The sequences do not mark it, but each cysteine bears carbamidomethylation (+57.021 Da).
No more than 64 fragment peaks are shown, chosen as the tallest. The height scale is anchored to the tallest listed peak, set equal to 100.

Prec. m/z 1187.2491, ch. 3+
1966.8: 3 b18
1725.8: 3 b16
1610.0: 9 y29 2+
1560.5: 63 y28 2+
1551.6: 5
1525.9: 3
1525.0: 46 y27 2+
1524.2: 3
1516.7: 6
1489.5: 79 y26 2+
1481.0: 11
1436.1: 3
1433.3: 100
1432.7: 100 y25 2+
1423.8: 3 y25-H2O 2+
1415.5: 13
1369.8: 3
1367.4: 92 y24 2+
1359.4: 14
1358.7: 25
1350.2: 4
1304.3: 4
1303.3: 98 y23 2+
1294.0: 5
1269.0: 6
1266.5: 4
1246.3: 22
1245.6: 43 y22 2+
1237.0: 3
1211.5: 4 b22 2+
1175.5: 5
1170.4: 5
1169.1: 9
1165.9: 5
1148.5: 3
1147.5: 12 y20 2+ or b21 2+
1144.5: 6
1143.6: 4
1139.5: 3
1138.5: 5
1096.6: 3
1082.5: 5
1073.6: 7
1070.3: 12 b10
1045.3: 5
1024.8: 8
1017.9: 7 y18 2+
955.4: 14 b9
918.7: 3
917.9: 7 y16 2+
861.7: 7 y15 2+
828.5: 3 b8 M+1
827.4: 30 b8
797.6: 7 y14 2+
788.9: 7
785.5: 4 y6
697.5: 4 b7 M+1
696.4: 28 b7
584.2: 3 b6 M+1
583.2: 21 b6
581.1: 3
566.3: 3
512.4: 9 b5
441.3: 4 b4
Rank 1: DPEVAAIMQDPVMQSILQQAQQNPAALQEHMK
Confidence in the match: almost certain
PTMs: none; Molecular formula: C151H247N43O50S3; Precursor error: -0.4 ppm; Backbone bonds with an ion: 14 of 31; Source protein: Heat shock protein STI1 (STI1, P15705); Order taken from the database: D1-E3, P11-Q14, S15-I16, Q19-Q22, N23-A26, L27-K32

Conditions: The sample is from Saccharomyces cerevisiae. The study looks for older proteins that are asymmetrically kept by budding yeast mother cells during division. Cells were synchronized in G1 with alpha-factor mating pheromone, then grown through one cycle while newly made proteins were labelled with a stable isotope amino acid. Mother and daughter cells were then separated and analysed in three datasets, each split into fractions. Sample details: material: daughter cells; treatment: alpha-factor synchronization; time: one cell cycle after G1 release; fraction: fraction 2. Proteins were proteolysed with trypsin. For these measurements the instrument was LTQ Orbitrap. Fragments were measured at unit resolution, so match them within 0.5 m/z.